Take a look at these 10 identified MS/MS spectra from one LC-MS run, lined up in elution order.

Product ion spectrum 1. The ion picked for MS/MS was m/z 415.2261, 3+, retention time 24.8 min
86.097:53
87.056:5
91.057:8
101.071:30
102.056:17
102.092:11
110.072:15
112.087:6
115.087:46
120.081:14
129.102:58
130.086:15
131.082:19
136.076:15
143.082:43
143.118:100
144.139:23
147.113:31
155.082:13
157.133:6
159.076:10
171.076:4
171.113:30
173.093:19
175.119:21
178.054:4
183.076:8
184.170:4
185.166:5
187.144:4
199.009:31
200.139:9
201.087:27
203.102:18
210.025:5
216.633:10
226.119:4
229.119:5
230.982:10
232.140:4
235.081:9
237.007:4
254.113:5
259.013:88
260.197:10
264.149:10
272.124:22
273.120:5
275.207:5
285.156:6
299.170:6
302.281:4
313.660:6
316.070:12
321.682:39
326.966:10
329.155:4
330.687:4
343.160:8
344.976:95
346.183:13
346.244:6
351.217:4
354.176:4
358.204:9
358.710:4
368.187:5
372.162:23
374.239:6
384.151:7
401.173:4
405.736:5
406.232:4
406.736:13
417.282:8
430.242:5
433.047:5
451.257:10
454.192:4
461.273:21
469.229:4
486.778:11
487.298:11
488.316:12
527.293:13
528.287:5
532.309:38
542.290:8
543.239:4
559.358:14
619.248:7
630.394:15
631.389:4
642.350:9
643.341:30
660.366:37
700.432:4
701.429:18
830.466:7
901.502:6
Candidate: AAEAAEAAAAAAKK [near certain]
Mods: none
Precursor error: -0.3 ppm
Protein match: Uncharacterized protein (Esi_0071_0111, D7G657)
Location: 253-266
Neutral mass: 1242.656 Da
Fragment matches: 147.113 y1 +K; 275.207 y2 +K; 346.244 y3 +A; 417.282 y4 +A; 488.316 y5 +A; 559.358 y6 +A; 630.394 y7 +A; 701.429 y8 +A; 351.217 y8(2+); 830.466 y9 +E; 901.502 y10 +A; 451.257 y10(2+); 486.778 y11(2+) +A; 143.082 b2 +AA; 272.124 b3 +E; 343.160 b4 +A; 543.239 b6 +AE; 129.102 y1-18; 130.086 y1-17; 406.736 y9-18(2+); 542.290 y12-18(2+); 254.113 b3-18; 115.087 a2; 285.156 int AAAA; 102.056 imm. E

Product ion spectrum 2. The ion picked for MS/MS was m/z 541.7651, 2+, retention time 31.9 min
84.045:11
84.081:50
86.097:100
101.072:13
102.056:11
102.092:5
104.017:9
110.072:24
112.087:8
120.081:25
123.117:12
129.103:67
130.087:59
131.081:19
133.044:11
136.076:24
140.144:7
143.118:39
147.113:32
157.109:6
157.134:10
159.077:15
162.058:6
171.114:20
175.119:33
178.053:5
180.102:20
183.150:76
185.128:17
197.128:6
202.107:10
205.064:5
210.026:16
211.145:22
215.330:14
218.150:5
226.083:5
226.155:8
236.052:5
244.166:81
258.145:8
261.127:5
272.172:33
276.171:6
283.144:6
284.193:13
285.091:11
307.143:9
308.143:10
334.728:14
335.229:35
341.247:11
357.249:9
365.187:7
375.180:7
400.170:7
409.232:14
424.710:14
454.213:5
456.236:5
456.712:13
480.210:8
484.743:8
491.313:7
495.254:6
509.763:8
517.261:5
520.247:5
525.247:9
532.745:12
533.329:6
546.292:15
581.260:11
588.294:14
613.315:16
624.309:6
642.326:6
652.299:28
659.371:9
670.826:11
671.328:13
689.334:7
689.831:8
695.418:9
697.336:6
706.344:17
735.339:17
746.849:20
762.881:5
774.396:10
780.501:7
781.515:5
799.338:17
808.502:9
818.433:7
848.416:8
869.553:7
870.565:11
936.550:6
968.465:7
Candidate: GIIM[+15.9949]ATDM[+15.9949]AK [near certain]
Mods: oxidation on M4 and oxidation on M8
Precursor error: +0.8 ppm
Protein match: Adenosylhomocysteinase (SAH1, D7G8Q4)
Location: 325-334
Neutral mass: 1081.516 Da
Fragment matches: 147.113 y1 +K; 218.150 y2 +A; 365.187 y3 +M[+15.9949]; 480.210 y4 +D; 581.260 y5 +T; 652.299 y6 +A; 799.338 y7 +M[+15.9949]; 400.170 y7(2+); 456.712 y8(2+) +I; 171.114 b2 +GI; 284.193 b3 +I; 129.103 y1-18; 130.087 y1-17; 517.261 y5-64; 735.339 y7-64; 848.416 y8-64; 424.710 y8-64(2+); 143.118 a2; 509.763 precursor-64(2+); 84.081 imm. K-17; 86.097 imm. L/I

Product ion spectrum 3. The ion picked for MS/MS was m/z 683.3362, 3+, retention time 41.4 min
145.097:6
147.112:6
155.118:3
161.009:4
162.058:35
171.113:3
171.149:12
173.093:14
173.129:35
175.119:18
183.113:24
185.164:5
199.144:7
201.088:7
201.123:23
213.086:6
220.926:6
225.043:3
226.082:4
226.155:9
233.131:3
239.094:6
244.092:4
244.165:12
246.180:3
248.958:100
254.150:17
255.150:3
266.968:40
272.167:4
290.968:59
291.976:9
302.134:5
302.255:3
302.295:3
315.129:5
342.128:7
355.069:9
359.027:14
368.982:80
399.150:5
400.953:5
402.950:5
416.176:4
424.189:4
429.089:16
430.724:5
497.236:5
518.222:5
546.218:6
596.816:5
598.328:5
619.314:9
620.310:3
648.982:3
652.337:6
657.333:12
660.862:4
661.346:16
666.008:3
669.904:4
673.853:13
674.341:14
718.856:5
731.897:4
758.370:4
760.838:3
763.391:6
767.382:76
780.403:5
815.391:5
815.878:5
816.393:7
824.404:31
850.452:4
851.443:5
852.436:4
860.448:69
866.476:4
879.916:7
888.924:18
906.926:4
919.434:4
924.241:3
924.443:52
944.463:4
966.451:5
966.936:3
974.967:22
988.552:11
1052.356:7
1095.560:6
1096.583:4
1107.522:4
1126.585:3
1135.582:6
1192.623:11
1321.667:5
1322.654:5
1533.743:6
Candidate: VTAENPDEGFKPTSGTIER [near certain]
Mods: none
Precursor error: +0.5 ppm
Protein match: biotin carboxylase (ACC, D7G4Z4)
Location: 348-366
Neutral mass: 2046.987 Da
Fragment matches: 175.119 y1 +R; 763.391 y7; 860.448 y8 +P; 430.724 y8(2+); 988.552 y9 +K; 1192.623 y11 +GF; 596.816 y11(2+); 1321.667 y12 +E; 661.346 y12(2+); 718.856 y13(2+) +D; 1533.743 y14 +P; 767.382 y14(2+); 824.404 y15(2+) +N; 888.924 y16(2+) +E; 924.443 y17(2+) +A; 974.967 y18(2+) +T; 201.123 b2 +VT; 816.393 b16(2+); 652.337 y12-18(2+); 758.370 y14-18(2+); 815.391 y15-18(2+); 815.878 y15-17(2+); 879.916 y16-18(2+); 966.451 y18-17(2+); 183.113 b2-18; 254.150 b3-18; 497.236 b5-18; 173.129 a2; 244.165 a3; 145.097 int TA-28; 173.093 int TA; 201.088 int AE; 213.086 int PD; 226.082 int EN-18; 226.155 int KP; 244.092 int EN; 302.134 int TAE; 315.129 int AEN; 342.128 int PDE; 399.150 int PDEG; 416.176 int TAEN; 546.218 int PDEGF

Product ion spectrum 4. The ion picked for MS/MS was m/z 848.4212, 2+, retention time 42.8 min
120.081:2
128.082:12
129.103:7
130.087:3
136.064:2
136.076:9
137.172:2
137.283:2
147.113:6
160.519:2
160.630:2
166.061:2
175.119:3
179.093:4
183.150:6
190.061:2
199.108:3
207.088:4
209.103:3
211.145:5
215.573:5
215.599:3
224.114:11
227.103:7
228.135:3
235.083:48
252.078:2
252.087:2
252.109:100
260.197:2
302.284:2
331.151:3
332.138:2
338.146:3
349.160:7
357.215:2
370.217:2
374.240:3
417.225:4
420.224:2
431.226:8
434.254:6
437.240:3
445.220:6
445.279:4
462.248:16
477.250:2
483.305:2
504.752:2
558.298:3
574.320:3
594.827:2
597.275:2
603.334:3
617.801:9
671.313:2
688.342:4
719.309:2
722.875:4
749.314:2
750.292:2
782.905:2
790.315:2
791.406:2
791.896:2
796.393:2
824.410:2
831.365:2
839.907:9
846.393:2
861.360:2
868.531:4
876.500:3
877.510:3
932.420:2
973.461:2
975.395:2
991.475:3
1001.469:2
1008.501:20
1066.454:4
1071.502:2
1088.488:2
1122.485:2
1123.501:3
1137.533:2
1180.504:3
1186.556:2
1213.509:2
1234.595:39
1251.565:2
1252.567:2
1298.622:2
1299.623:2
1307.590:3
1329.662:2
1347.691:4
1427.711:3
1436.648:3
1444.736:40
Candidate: NHPLPEPSSYEANLK [near certain]
Mods: none
Precursor error: +0.9 ppm
Protein match: Glutaredoxin 2 (Esi_0256_0009, D7FTR2)
Location: 150-164
Neutral mass: 1694.828 Da
Fragment matches: 147.113 y1 +K; 260.197 y2 +L; 374.240 y3 +N; 445.279 y4 +A; 574.320 y5 +E; 824.410 y7 +SY; 1008.501 y9 +PS; 504.752 y9(2+); 1137.533 y10 +E; 1234.595 y11 +P; 617.801 y11(2+); 1347.691 y12 +L; 1444.736 y13 +P; 722.875 y13(2+); 791.406 y14(2+) +H; 252.109 b2 +NH; 349.160 b3 +P; 462.248 b4 +L; 688.342 b6 +PE; 1251.565 b11; 1436.648 b13 +AN; 129.103 y1-18; 130.087 y1-17; 357.215 y3-17; 991.475 y9-17; 1329.662 y12-18; 1427.711 y13-17; 235.083 b2-17; 331.151 b3-18; 332.138 b3-17; 445.220 b4-17; 671.313 b6-17; 224.114 a2; 434.254 a4; 839.907 precursor-17(2+); 183.150 int PL-28; 199.108 int PE-28; 211.145 int PL; 227.103 int PE; 228.135 int NL; 437.240 int PLPE; 136.076 imm. Y; 1252.567 b11 isotope

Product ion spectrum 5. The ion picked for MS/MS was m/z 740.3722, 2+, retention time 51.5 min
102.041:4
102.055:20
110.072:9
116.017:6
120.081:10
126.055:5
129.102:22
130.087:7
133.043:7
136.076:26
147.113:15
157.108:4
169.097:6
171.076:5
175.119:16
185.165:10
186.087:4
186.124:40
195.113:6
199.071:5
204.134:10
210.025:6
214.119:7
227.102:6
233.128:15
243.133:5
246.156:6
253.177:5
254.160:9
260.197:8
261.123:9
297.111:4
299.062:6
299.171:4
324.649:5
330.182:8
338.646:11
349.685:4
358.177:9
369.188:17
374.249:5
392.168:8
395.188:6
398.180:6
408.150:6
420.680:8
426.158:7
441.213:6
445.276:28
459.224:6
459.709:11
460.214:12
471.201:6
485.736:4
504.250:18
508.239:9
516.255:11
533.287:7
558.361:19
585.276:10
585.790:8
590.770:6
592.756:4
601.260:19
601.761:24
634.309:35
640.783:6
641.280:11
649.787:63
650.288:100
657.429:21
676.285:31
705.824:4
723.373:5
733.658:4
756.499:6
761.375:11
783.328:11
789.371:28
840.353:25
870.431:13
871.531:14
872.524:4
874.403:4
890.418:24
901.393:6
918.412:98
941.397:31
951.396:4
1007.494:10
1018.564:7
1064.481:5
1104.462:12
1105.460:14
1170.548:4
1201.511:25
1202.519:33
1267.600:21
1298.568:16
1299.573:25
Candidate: ESGSTM[+15.9949]DVVIGQLK [very likely]
Mods: oxidation on M6
Precursor error: +0.8 ppm
Protein match: glyceraldehyde-3-phosphate dehydrogenase (phosphorylating) (TPI/GAP, D7FP79)
Location: 134-147
Neutral mass: 1478.730 Da
Fragment matches: 147.113 y1 +K; 260.197 y2 +L; 445.276 y4 +GQ; 558.361 y5 +I; 657.429 y6 +V; 756.499 y7 +V; 871.531 y8 +D; 1018.564 y9 +M[+15.9949]; 129.102 y1-18; 130.087 y1-17; 199.071 b2-18; 102.055 a1

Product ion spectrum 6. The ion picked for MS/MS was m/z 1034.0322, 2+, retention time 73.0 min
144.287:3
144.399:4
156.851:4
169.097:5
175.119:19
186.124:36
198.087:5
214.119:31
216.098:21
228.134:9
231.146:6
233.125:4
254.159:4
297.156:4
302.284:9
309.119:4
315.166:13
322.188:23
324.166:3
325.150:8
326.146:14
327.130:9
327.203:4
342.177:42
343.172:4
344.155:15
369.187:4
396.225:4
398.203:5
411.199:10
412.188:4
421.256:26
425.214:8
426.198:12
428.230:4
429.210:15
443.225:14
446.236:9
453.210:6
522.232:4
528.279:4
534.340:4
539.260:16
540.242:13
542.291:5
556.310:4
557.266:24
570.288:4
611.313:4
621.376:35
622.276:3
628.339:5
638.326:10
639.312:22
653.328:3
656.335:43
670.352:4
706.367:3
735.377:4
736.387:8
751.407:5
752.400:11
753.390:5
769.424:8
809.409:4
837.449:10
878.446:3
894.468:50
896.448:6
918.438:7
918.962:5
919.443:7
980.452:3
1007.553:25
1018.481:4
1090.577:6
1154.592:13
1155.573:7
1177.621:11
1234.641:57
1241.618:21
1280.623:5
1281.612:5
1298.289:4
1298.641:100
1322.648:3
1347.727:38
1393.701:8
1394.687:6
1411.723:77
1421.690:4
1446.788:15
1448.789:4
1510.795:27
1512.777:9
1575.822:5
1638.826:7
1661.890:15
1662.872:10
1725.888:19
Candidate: NVQSQVIGSM[+15.9949]IGTDSIVFR [near certain]
Mods: oxidation on M10
Precursor error: +1.6 ppm
Protein match: Pyruvate kinase (Esi_0349_0012, D7FYR2)
Location: 446-464
Neutral mass: 2066.050 Da
Fragment matches: 175.119 y1 +R; 322.188 y2 +F; 421.256 y3 +V; 534.340 y4 +I; 621.376 y5 +S; 837.449 y7 +TD; 894.468 y8 +G; 1007.553 y9 +I; 1154.592 y10 +M[+15.9949]; 1241.618 y11 +S; 1298.641 y12 +G; 1411.723 y13 +I; 706.367 y13(2+); 1510.795 y14 +V; 1725.888 y16 +SQ; 214.119 b2 +NV; 342.177 b3 +Q; 429.210 b4 +S; 557.266 b5 +Q; 656.335 b6 +V; 769.424 b7 +I; 1177.621 y11-64; 1234.641 y12-64; 1280.623 y12-18; 1281.612 y12-17; 1347.727 y13-64; 1393.701 y13-18; 1394.687 y13-17; 1446.788 y14-64; 1661.890 y16-64; 918.962 y17-17(2+); 324.166 b3-18; 325.150 b3-17; 411.199 b4-18; 412.188 b4-17; 539.260 b5-18; 540.242 b5-17; 638.326 b6-18; 639.312 b6-17; 751.407 b7-18; 752.400 b7-17; 809.409 b8-17; 896.448 b9-17; 1155.573 b11-18; 186.124 a2; 628.339 a6; 198.087 int QS-18; 216.098 int QS; 228.134 int VQ; 297.156 int VQS-18; 315.166 int VQS; 326.146 int QSQ-18; 344.155 int QSQ; 443.225 int VQSQ

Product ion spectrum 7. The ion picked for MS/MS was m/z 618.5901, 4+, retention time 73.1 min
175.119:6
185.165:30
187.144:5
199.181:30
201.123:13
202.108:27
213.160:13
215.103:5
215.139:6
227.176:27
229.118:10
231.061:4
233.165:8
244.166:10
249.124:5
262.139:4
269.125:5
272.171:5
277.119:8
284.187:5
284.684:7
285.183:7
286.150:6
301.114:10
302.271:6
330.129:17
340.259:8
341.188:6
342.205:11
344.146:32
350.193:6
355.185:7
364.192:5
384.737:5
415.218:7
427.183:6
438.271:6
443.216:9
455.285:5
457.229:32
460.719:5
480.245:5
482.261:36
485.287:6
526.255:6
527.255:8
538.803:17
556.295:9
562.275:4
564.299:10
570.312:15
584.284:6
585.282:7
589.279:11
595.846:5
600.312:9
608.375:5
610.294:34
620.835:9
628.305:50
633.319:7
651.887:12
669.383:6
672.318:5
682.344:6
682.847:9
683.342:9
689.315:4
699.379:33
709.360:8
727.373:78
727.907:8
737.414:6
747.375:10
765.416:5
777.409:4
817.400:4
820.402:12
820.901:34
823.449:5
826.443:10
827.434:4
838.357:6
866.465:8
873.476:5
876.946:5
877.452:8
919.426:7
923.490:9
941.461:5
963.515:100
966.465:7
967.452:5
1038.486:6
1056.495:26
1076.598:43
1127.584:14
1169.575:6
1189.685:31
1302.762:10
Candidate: ERPSGTVVDDIIILPEEAVYKK [near certain]
Mods: none
Precursor error: -0.2 ppm
Protein match: Pru domain-containing protein (Esi_0214_0017, D7FRG2)
Location: 68-89
Neutral mass: 2470.331 Da
Fragment matches: 438.271 y3 +YKK; 608.375 y5 +AV; 737.414 y6 +E; 866.465 y7 +E; 963.515 y8 +P; 482.261 y8(2+); 1076.598 y9 +L; 538.803 y9(2+); 1189.685 y10 +I; 1302.762 y11 +I; 651.887 y11(2+); 823.449 y14(2+) +DDI; 286.150 b2 +ER; 527.255 b5 +PSG; 628.305 b6 +T; 727.373 b7 +V; 364.192 b7(2+); 826.443 b8 +V; 941.461 b9 +D; 1056.495 b10 +D; 1169.575 b11 +I; 269.125 b2-17; 610.294 b6-18; 709.360 b7-18; 355.185 b7-18(2+); 1038.486 b10-18; 633.319 b12-17(2+); 923.490 b17-18(2+); 600.312 a6; 699.379 a7; 199.181 int II-28; 201.123 int TV; 215.103 int VD; 227.176 int II; 229.118 int DI; 231.061 int DD; 330.129 int VDD; 340.259 int III; 342.205 int DII; 344.146 int DDI; 415.218 int TVVD; 427.183 int PEEA; 443.216 int VDDI; 455.285 int DIII; 457.229 int DDII; 689.315 int PEEAVY

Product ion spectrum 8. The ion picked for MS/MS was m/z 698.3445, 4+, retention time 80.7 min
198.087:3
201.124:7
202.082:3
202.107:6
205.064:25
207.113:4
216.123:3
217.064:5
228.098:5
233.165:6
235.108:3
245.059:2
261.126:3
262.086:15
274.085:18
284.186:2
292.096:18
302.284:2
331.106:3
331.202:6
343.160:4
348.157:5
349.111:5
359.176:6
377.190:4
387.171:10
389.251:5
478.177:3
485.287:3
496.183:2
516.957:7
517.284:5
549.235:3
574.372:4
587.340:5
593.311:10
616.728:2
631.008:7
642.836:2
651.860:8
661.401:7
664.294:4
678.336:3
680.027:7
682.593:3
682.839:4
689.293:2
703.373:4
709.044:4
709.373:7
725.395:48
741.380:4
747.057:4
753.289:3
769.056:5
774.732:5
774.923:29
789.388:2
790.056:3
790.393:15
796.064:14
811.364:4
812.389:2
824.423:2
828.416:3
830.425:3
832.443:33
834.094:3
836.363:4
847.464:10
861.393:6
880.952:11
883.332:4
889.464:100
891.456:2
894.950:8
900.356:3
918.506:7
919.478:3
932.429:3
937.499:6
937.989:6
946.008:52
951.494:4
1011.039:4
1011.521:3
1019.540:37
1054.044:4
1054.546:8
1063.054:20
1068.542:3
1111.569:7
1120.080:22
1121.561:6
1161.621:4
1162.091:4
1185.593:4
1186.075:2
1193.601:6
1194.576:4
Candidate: GM[+15.9949]SIM[+15.9949]NSFINDVFERVAGESGKLTR [near certain]
Mods: oxidation on M2 and oxidation on M5
Precursor error: +0.4 ppm
Protein match: Histone H2B (Esi_0037_0094, D7FWI8)
Location: 50-74
Neutral mass: 2789.349 Da
Fragment matches: 389.251 y3 +LTR; 574.372 y5 +GK; 661.401 y6 +S; 331.202 y6(2+); 847.464 y8 +GE; 918.506 y9 +A; 587.340 y11(2+) +RV; 651.860 y12(2+) +E; 725.395 y13(2+) +F; 774.923 y14(2+) +V; 516.957 y14(3+); 832.443 y15(2+) +D; 889.464 y16(2+) +N; 593.311 y16(3+); 946.008 y17(2+) +I; 631.008 y17(3+); 1019.540 y18(2+) +F; 680.027 y18(3+); 1063.054 y19(2+) +S; 709.044 y19(3+); 1120.080 y20(2+) +N; 747.057 y20(3+); 1193.601 y21(2+) +M[+15.9949]; 796.064 y21(3+); 205.064 b2 +GM[+15.9949]; 292.096 b3 +S; 753.289 b7; 900.356 b8 +F; 880.952 y16-17(2+); 937.499 y17-17(2+); 1011.039 y18-17(2+); 1054.044 y19-18(2+); 1054.546 y19-17(2+); 1111.569 y20-17(2+); 228.098 b3-64; 274.085 b3-18; 387.171 b4-18; 689.293 b7-64; 836.363 b8-64; 883.332 b8-17; 201.124 int SI; 202.082 int NS; 207.113 int SF-28; 235.108 int SF; 261.126 int IM[+15.9949]; 262.086 int M[+15.9949]N; 343.160 int IND; 348.157 int M[+15.9949]SI; 496.183 int M[+15.9949]NSF; 709.373 y19(3+) isotope

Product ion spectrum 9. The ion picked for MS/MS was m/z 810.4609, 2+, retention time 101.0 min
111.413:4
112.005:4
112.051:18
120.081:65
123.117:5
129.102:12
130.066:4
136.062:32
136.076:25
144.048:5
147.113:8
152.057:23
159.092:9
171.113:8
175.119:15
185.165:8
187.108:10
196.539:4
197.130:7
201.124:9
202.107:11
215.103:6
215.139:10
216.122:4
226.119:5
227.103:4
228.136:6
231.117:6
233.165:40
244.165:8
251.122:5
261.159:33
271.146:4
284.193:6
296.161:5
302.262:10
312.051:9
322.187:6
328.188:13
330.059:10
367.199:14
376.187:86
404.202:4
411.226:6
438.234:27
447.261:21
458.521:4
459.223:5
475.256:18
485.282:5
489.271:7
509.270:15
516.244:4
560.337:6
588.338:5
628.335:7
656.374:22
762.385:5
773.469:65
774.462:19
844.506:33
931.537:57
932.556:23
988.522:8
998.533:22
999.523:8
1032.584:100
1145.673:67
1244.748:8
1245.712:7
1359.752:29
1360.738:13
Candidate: FLDVLTSAPQLLFR [near certain]
Mods: none
Precursor error: -0.6 ppm
Protein match: GST N-terminal domain-containing protein (Esi_0262_0037, D7FU12)
Location: 62-75
Neutral mass: 1618.907 Da
Fragment matches: 175.119 y1 +R; 322.187 y2 +F; 773.469 y6; 844.506 y7 +A; 931.537 y8 +S; 1032.584 y9 +T; 1145.673 y10 +L; 1244.748 y11 +V; 1359.752 y12 +D; 261.159 b2 +FL; 376.187 b3 +D; 475.256 b4 +V; 588.338 b5 +L; 233.165 a2; 447.261 a4; 187.108 int DV-28; 197.130 int LT-18; 215.103 int DV; 215.139 int LT; 226.119 int PQ; 328.188 int LDV; 120.081 imm. F

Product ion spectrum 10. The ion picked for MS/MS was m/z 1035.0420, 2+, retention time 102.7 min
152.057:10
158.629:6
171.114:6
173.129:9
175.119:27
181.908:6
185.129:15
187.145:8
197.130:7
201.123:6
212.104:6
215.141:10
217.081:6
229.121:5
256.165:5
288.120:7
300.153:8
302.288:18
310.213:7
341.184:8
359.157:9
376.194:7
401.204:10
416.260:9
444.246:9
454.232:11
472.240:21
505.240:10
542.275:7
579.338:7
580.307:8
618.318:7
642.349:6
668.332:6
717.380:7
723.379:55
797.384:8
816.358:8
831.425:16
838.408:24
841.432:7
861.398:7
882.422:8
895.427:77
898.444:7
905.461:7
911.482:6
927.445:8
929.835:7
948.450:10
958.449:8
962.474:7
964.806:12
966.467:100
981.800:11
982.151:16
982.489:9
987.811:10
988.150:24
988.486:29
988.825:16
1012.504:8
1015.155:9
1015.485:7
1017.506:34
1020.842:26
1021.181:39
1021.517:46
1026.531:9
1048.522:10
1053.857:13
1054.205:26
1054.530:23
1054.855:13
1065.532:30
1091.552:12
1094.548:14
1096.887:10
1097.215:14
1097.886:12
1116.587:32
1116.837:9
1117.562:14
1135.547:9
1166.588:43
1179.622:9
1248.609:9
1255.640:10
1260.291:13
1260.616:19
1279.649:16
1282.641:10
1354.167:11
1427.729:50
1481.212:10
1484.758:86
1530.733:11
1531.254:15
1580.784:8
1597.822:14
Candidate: ALTDALGPDVVWNVLENSR [near certain]
Mods: none
Precursor error: +5.1 ppm
Protein match: Spherulation-specific family 4 (Esi_0011_0151, D8LCQ3)
Location: 153-171
Neutral mass: 2068.069 Da
Fragment matches: 175.119 y1 +R; 376.194 y3 +NS; 505.240 y4 +E; 618.318 y5 +L; 717.380 y6 +V; 831.425 y7 +N; 1017.506 y8 +W; 1116.587 y9 +V; 1427.729 y12 +PDV; 1484.758 y13 +G; 1597.822 y14 +L; 185.129 b2 +AL; 401.204 b4 +TD; 472.240 b5 +A; 642.349 b7 +LG; 1580.784 y14-17; 454.232 b5-18; 444.246 a5; 1026.531 precursor-17(2+); 288.120 int TDA; 300.153 int DAL

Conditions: Sampled organism(s): Ectocarpus siliculosus. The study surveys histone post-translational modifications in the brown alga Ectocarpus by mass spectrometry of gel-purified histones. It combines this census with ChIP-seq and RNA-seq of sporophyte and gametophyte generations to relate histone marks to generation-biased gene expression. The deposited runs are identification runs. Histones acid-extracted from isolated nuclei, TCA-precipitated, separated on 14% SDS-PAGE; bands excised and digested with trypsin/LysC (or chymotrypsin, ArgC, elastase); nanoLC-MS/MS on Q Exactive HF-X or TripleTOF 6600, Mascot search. The digestion used trypsin. Run on Q Exactive HF-X, fragmented with HCD.